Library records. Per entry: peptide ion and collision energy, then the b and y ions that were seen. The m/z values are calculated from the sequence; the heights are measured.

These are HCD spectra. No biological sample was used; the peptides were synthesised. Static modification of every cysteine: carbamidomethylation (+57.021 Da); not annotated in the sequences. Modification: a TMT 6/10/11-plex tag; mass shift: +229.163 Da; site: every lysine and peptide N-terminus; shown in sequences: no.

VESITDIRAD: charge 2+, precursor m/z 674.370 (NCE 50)
{134.045, 700} <y1>
{205.082, 700} <y2>
{329.239, 4199} <b1>
{361.183, 1801} <y3>
{458.281, 5098} <b2>
{474.267, 10000} <y4>
{545.313, 6201} <b3>
{589.294, 200} <y5>
{658.397, 1300} <b4>
{759.445, 500} <b5>
{874.472, 2000} <b6>
{890.458, 200} <y8>

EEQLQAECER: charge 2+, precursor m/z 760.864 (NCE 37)
{175.119, 10000} <y1>
{304.162, 1000} <y2>
{359.213, 5898} <b1>
{464.192, 5298} <y3>
{488.255, 5898} <b2>
{593.235, 1300} <y4>
{616.314, 9399} <b3>
{664.272, 3000} <y5>
{729.398, 6699} <b4>
{792.331, 2900} <y6>
{857.457, 8398} <b5>
{905.415, 3301} <y7>
{928.494, 4700} <b6>
{1033.473, 4299} <y8>
{1057.536, 5801} <b7>
{1162.516, 5400} <y9>
{1217.567, 1200} <b8>
{1346.610, 3101} <b9>

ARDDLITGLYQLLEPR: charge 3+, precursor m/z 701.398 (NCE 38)
{175.119, 1500} <y1>
{229.158, 100} <b2²⁺>
{272.172, 8799} <y2>
{286.671, 1200} <b3²⁺>
{301.207, 100} <b1>
{344.185, 10000} <b4²⁺>
{400.727, 2200} <b5²⁺>
{401.214, 1000} <y3>
{457.269, 1600} <b6²⁺>
{507.793, 1000} <b7²⁺>
{514.298, 2100} <y4>
{536.303, 3899} <b8²⁺>
{572.335, 300} <b3>
{592.845, 3401} <b9²⁺>
{627.382, 2200} <y5>
{651.874, 200} <y11²⁺>
{674.377, 1899} <b10²⁺>
{687.362, 800} <b4>
{738.406, 4600} <b11²⁺>
{755.441, 2100} <y6>
{794.948, 1300} <b12²⁺>
{800.446, 700} <b5>
{851.490, 500} <b13²⁺>
{901.494, 100} <y15²⁺>
{913.530, 500} <b6>
{916.012, 500} <b14²⁺>
{918.504, 2200} <y7>
{1014.578, 200} <b7>
{1031.588, 300} <y8>
{1071.600, 900} <b8>
{1088.610, 1000} <y9>
{1184.684, 600} <b9>
{1189.658, 1100} <y10>
{1302.742, 200} <y11>
{1347.747, 200} <b10>
{1415.826, 600} <y12>

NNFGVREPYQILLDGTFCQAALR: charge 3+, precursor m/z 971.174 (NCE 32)
{175.119, 1428} <y1>
{523.783, 1428} <b7²⁺>
{717.870, 4285} <b10²⁺>
{718.366, 2856} <y6>
{774.412, 4285} <b11²⁺>
{830.954, 5713} <b12²⁺>
{887.496, 2856} <b13²⁺>
{945.010, 10000} <b14²⁺>
{1023.504, 8569} <y9>
{1138.531, 2856} <y10>
{1251.615, 2856} <y11>
{1364.699, 1428} <y12>

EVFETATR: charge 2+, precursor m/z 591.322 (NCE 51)
{175.119, 7402} <y1>
{276.167, 900} <y2>
{347.204, 800} <y3>
{359.213, 10000} <b1>
{448.251, 1600} <y4>
{458.281, 7300} <b2>
{605.350, 3501} <b3>
{724.362, 300} <y6>
{734.392, 2000} <b4>
{823.431, 300} <y7>
{835.440, 300} <b5>

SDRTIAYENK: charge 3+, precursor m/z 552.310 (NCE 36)
{294.669, 3401} <b3²⁺>
{310.184, 300} <y3²⁺>
{317.202, 400} <b1>
{345.193, 2000} <b4²⁺>
{376.276, 3501} <y1>
{391.716, 1000} <y4²⁺>
{401.735, 1200} <b5²⁺>
{432.229, 4199} <b2>
{437.253, 2800} <b6²⁺>
{490.319, 10000} <y2>
{518.785, 2200} <b7²⁺>
{583.306, 4800} <b8²⁺>
{612.351, 4500} <y8²⁺>
{619.361, 8398} <y3>
{640.328, 1600} <b9²⁺>
{669.864, 700} <y9²⁺>
{782.425, 6499} <y4>
{802.462, 700} <b5>
{853.462, 4299} <y5>
{873.499, 800} <b6>
{966.546, 1000} <y6>
{1036.562, 500} <b7>
{1067.593, 700} <y7>
{1165.605, 600} <b8>

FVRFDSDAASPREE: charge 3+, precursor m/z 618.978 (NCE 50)
{148.060, 900} <y1>
{265.632, 200} <y4²⁺>
{277.103, 200} <y2>
{316.708, 2300} <b3²⁺>
{377.239, 8901} <b1>
{390.242, 200} <b4²⁺>
{433.204, 600} <y3>
{447.755, 3999} <b5²⁺>
{476.307, 4500} <b2>
{491.271, 700} <b6²⁺>
{530.257, 3101} <y4>
{548.785, 10000} <b7²⁺>
{584.303, 2400} <b8²⁺>
{617.289, 1400} <y5>
{619.822, 400} <b9²⁺>
{663.338, 300} <b10²⁺>
{688.326, 1300} <y6>
{759.363, 3101} <y7>
{874.390, 300} <y8>
{894.503, 400} <b5>
{961.422, 800} <y9>
{1076.449, 300} <y10>
{1096.562, 900} <b7>
{1167.600, 300} <b8>

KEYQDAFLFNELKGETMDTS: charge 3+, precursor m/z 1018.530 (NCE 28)
{207.098, 721} <y2>
{322.124, 412} <y3>
{358.739, 412} <b2²⁺>
{453.165, 412} <y4>
{504.300, 412} <b4²⁺>
{554.213, 721} <y5>
{561.813, 7627} <b5²⁺>
{597.332, 3196} <b6²⁺>
{670.866, 7939} <b7²⁺>
{727.408, 10000} <b8²⁺>
{740.277, 1031} <y7>
{800.942, 4536} <b9²⁺>
{857.964, 2371} <b10²⁺>
{922.485, 4639} <b11²⁺>
{979.027, 1649} <b12²⁺>
{1097.535, 2062} <y8>
{1122.620, 619} <b5>
{1157.656, 4846} <b13²⁺>
{1186.167, 515} <b14²⁺>
{1193.657, 412} <b6>
{1210.619, 1753} <y9>
{1250.688, 2062} <b15²⁺>
{1301.212, 515} <b16²⁺>
{1339.661, 825} <y10>
{1424.246, 412} <b18²⁺>
{1453.704, 1753} <y11>
{1600.773, 928} <y12>

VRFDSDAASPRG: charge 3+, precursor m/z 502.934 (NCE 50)
{232.140, 400} <y2>
{243.174, 2400} <b2²⁺>
{329.193, 2300} <y3>
{329.239, 2800} <b1>
{374.221, 4500} <b4²⁺>
{416.225, 1899} <y4>
{417.737, 400} <b5²⁺>
{475.251, 10000} <b6²⁺>
{487.262, 2200} <y5>
{510.769, 1300} <b7²⁺>
{546.288, 400} <b8²⁺>
{558.299, 3899} <y6>
{673.326, 500} <y7>
{747.435, 500} <b4>
{760.358, 700} <y8>
{949.494, 1000} <b6>
{1020.531, 300} <b7>
{1022.454, 300} <y10>

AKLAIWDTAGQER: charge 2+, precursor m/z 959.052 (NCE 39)
{175.119, 3799} <y1>
{301.207, 1300} <b1>
{304.162, 400} <y2>
{432.220, 300} <y3>
{489.242, 700} <y4>
{560.279, 900} <y5>
{571.379, 500} <b6²⁺>
{628.892, 3101} <b7²⁺>
{658.465, 3000} <b2>
{661.326, 10000} <y6>
{679.416, 1100} <b8²⁺>
{714.934, 400} <b9²⁺>
{771.549, 1899} <b3>
{776.353, 600} <y7>
{807.474, 200} <b11²⁺>
{808.952, 300} <y12²⁺>
{842.586, 2600} <b4>
{871.996, 200} <b12²⁺>
{955.670, 1400} <b5>
{962.433, 700} <y8>
{1075.517, 500} <y9>
{1141.750, 300} <b6>
{1146.554, 800} <y10>
{1256.777, 1400} <b7>
{1259.638, 600} <y11>
{1357.824, 200} <b8>
{1428.861, 100} <b9>
{1616.896, 100} <y12>
{1742.984, 300} <b12>